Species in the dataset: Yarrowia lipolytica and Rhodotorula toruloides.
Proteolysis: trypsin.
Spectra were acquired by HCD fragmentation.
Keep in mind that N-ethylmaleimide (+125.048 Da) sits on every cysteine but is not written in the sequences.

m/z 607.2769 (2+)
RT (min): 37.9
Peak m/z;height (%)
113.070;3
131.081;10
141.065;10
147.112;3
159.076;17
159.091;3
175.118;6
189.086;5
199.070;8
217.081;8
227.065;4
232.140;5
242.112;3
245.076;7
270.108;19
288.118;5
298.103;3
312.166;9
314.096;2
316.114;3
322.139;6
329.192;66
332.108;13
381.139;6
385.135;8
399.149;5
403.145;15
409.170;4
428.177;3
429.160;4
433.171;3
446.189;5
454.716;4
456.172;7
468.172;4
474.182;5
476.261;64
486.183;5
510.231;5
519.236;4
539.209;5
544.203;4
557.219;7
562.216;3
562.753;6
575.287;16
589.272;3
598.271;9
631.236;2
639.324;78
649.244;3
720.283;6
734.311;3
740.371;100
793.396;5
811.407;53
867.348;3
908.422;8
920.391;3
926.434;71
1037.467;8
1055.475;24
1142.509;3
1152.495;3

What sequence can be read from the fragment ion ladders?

At charge 2+, a precursor m/z of 607.2769 gives a neutral mass of 1212.539 Da.

y series read C-terminus first; origin at water plus a proton (19.018):
y1 175.118: +156.100 = R
y2 232.140: +57.022 = G
y3 329.192: +97.052 = P
y4 476.261: +147.069 = F
y5 639.324: +163.063 = Y
y6 740.371: +101.047 = T
y7 811.407: +71.036 = A
y8 926.434: +115.027 = D
y9 1055.475: +129.041 = E
y10 1142.509: +87.034 = S
MH+ - last y ion: 71.04 = A

Series: b; read from: N-terminus; start: a proton (1.007):
b2 159.076: +158.069 = a gap, perhaps A + S, or G + T
b3 288.118: +129.042 = E
b4 403.145: +115.027 = D
b5 474.182: +71.037 = A

The sequence assigned to this spectrum is ASEDATYFPGR, and its computed mass is 1212.541 Da.

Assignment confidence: secure
Fragment matches:
- 175.12: y1
- 232.14: y2
- 329.19: y3
- 476.26: y4
- 639.32: y5
- 740.37: y6
- 811.41: y7
- 926.43: y8
- 1055.48: y9
- 1142.51: y10
- 159.08: b2
- 288.12: b3
- 403.15: b4
- 474.18: b5
- 312.17: y3-NH3
- 793.40: y7-H2O
- 908.42: y8-H2O
- 454.72: y8-H2O++
- 1037.47: y9-H2O
- 519.24: y9-H2O++
- 562.75: y10-H2O++
- 141.07: b2-H2O
- 270.11: b3-H2O
- 385.14: b4-H2O
- 456.17: b5-H2O
- 557.22: b6-H2O
- 720.28: b7-H2O
- 867.35: b8-H2O
- 131.08: a2
- 446.19: a5
- 598.27: prec-H2O++
- 189.09: internal SE-CO
- 199.07: internal SE-H2O
- 217.08: internal SE
- 227.07: internal ED-H2O
- 245.08: internal ED
- 298.10: internal EDA-H2O
- 314.10: internal SED-H2O
- 316.11: internal EDA
- 332.11: internal SED